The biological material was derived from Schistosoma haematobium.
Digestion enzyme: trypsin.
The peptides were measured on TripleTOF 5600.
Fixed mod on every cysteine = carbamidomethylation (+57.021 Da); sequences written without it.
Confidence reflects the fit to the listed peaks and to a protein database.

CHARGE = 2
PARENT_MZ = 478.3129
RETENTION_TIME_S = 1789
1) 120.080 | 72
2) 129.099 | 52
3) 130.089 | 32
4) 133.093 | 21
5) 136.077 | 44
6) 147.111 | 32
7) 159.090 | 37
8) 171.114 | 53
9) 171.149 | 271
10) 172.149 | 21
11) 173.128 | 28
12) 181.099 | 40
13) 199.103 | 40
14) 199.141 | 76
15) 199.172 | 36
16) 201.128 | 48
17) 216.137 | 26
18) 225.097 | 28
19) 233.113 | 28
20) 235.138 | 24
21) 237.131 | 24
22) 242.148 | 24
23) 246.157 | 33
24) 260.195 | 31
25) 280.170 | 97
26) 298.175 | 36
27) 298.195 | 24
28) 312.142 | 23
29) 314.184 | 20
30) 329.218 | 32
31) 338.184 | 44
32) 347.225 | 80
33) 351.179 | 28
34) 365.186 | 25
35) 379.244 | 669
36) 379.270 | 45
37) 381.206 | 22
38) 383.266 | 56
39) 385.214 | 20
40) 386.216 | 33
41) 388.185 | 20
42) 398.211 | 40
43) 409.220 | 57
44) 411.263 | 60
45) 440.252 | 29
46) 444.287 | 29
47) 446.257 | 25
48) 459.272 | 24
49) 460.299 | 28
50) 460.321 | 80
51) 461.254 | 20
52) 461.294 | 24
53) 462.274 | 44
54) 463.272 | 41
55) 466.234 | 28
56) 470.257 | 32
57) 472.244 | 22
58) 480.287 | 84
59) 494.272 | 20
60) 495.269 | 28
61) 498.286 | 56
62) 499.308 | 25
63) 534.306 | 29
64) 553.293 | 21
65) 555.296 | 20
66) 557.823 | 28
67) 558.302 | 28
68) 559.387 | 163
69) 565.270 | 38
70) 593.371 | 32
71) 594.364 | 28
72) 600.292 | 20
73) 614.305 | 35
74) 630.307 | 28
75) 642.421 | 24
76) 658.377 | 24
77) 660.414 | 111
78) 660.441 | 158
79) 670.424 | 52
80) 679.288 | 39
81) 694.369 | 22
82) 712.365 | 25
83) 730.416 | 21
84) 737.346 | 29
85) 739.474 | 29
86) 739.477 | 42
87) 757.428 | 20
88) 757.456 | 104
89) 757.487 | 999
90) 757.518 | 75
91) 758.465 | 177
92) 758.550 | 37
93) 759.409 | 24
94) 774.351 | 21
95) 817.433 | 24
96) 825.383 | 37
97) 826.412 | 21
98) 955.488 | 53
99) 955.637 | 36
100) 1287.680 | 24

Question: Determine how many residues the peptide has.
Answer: 9 residues.

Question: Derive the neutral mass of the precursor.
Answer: 954.611 Da, where the mass equals 2 times (m/z − 1.00728).

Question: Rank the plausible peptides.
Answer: VVPTVISIK, 0.99

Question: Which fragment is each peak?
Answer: y7 (757.487), y7++ (379.244), a2 (171.149), y5 (559.387), y6 (660.441), y4 (460.321), y3 (347.225), b2 (199.141), internal PTVI (411.263), internal VPT (298.175), y3-H2O (329.218), y1 (147.111), y2 (260.195), y7-H2O (739.474), y6-H2O (642.421)

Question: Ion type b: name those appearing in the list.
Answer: b2.

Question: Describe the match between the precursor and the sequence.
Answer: Computed m/z 478.3130, giving -0.1 ppm error.

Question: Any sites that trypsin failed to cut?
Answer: No missed cleavages.